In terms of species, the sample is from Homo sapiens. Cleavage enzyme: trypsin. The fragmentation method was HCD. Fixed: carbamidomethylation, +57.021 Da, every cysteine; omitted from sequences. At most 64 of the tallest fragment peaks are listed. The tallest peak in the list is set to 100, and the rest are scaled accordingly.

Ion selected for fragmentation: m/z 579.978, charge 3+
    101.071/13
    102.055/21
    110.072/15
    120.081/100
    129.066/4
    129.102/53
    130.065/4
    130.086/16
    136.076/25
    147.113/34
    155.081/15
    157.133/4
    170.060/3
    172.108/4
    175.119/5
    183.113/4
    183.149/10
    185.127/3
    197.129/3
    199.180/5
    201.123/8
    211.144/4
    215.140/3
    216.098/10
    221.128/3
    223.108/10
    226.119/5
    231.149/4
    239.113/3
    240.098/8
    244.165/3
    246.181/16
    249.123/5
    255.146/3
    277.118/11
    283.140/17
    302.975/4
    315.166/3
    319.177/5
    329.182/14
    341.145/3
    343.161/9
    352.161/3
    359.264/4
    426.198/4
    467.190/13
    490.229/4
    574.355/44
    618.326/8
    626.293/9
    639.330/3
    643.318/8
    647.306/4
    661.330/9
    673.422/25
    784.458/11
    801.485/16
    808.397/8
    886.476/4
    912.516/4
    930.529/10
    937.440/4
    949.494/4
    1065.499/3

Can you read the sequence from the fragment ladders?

For the precursor at m/z 579.978 in charge state 3+, the neutral mass is 1736.912 Da.

y series from the C-terminal end, starting value H2O + H+ (19.018):
y1 147.113: +128.095 = K
y2 246.181: +99.068 = V
y3 359.264: +113.083 = L/I
y5 574.355: +215.091 = a gap, perhaps N + T, or Q + S
y6 673.422: +99.067 = V
y7 801.485: +128.063 = Q
y8 930.529: +129.044 = E
MH+ - last y ion: 807.39 = a gap, not read here

b ions in order from the N-terminus, measured from a proton (1.007):
b1 172.108: +171.101 = K with the terminal +43.01
b2 319.177: +147.069 = F
b? 661.330: +342.153 = a gap, not read here
b? 808.397: +147.067 = F
b? 937.440: +129.043 = E
b? 1065.499: +128.059 = Q

So far the sequence reads (carb)-KF[gap 342.153]FEQV[gap 215.091]LVK, with masses in place of the unread parts. L = Leu or Ile.

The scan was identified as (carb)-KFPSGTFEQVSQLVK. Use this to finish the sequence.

342.153 Da is PSGT, whose residues add up to 342.154.
215.091 Da is SQ, whose residues add up to 215.091.
Whole peptide: calculated 1736.910 Da, measured 1736.912.

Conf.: 99%
Identified fragments:
| m/z | ion |
|---|---|
| 120.081 | imm. F |
| 129.102 | y1-H2O |
| 574.355 | y5 |
| 147.113 | y1 |
| 673.422 | y6 |
| 102.055 | imm. E |
| 801.485 | y7 |
| 246.181 | y2 |
| 130.086 | y1-NH3 |
| 329.182 | SQL internal |
| 101.071 | imm. Q |
| 784.458 | y7-NH3 |
| 277.118 | FE internal |
| 930.529 | y8 |
| 216.098 | SQ internal |
| 661.330 | b6 |
| 343.161 | PSGT internal |
| 808.397 | b7 |
| 643.318 | b6-H2O |
| 249.123 | TF internal |
| 319.177 | b2 |
| 937.440 | b8 |
| 359.264 | y3 |
| 490.229 | PSGTF internal |
| 172.108 | b1 |
| 912.516 | y8-H2O |
| 1065.499 | b9 |
| 244.165 | y4^2+ |
| 221.128 | TF-CO internal |
| 315.166 | QVS internal |